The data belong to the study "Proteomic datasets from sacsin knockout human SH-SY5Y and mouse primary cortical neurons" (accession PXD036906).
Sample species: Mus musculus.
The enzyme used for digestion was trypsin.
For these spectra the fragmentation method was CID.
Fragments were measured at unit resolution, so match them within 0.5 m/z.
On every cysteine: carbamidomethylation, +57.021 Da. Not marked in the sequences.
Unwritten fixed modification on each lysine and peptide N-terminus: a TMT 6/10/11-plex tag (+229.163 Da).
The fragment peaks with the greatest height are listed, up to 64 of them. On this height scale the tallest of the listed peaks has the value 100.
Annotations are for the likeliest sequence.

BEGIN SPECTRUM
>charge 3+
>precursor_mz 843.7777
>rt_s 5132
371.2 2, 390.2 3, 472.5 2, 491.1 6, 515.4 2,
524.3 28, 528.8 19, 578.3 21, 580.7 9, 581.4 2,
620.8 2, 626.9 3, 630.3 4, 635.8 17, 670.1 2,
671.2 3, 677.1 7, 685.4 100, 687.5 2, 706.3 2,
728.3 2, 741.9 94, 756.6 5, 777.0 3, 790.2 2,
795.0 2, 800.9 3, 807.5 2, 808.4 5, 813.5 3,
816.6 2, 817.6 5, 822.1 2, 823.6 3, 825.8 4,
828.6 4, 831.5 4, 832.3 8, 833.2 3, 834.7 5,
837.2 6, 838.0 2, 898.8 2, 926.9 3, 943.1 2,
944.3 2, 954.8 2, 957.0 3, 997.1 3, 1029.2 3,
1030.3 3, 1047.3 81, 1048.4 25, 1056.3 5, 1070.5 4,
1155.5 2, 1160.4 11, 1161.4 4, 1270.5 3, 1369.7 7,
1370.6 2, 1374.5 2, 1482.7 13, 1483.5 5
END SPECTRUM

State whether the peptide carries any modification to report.
No, none.

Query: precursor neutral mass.
The value is 2528.311 Da, the product of (m/z − 1.00728) and 3.

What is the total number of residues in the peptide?
The peptide is 21 residues long.

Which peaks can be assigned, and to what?
y4 (491.1); y6 (677.1); y7 (837.2); y9 (1047.3); y9(2+) (524.3); y10 (1160.4); y10(2+) (580.7); y11(2+) (630.3); y12 (1374.5); b4 (728.3); b8(2+) (528.8); b9 (1155.5); b9(2+) (578.3); b10 (1270.5); b10(2+) (635.8); b11 (1369.7); b11(2+) (685.4); b12 (1482.7); b12(2+) (741.9); b15(2+) (926.9); b18(2+) (1070.5); y7 13C (838.0); y9 13C (1048.4); y10 13C (1161.4); b11 13C (1370.6); b12 13C (1483.5)

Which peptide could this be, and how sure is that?
IQQETGGLVDVLPLCGETSQR
Probability correct: 99%

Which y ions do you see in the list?
y4, y6, y7, y9, y10, y11 and y12.

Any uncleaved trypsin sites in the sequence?
It has none.